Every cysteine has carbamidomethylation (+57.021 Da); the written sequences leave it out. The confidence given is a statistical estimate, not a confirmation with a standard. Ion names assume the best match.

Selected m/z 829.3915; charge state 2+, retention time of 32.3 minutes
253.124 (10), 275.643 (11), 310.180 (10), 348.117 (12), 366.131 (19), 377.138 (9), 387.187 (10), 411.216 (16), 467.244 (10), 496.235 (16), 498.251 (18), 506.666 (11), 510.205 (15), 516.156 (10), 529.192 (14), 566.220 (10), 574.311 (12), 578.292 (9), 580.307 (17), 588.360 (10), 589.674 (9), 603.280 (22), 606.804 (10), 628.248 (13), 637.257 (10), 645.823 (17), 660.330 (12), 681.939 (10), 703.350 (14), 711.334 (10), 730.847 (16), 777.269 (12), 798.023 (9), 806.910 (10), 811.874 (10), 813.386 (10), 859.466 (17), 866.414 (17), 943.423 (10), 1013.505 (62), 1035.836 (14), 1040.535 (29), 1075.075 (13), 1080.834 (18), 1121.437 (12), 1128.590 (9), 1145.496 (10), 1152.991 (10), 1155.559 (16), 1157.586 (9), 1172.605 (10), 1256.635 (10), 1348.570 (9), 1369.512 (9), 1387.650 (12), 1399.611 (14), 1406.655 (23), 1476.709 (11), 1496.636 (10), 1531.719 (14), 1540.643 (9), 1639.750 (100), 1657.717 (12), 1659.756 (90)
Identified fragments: 580.307 b5; 1040.535 b9; 1155.559 b10; 578.292 b10++; 1476.709 b13; 859.466 b8-H2O; 1387.650 b12-H2O
Best match: ELSHLPSLYDYSAY
Certainty: favoured, 65%
Neutral mass: 1656.768 Da

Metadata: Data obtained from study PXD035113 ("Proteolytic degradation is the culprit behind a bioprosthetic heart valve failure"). Organism(s): Homo sapiens. Protease for the digest: trypsin. Acquired on maXis.